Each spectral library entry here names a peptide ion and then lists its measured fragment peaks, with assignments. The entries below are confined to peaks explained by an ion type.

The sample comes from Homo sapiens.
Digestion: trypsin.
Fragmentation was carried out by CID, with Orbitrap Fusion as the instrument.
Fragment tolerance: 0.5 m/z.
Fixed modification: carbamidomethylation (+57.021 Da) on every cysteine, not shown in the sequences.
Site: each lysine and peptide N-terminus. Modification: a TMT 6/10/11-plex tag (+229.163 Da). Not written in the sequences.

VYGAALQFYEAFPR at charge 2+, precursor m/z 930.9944
1532.7 1000 = y13
1369.6 631 = y12
1241.5 434 = y10
1371.6 394 = b10
1170.6 387 = y9
1079.5 343 = b8
490.1 321 = y4
691.3 312 = b5
1312.5 304 = y11
1442.7 292 = b11
549.2 273 = b3
804.4 269 = b6
620.4 258 = b4
922.1 234 = precursor-H2O^2
492.2 227 = b2
1589.8 209 = b12
329.2 187 = b1
782.2 144 = y6
ID confidence: 0.99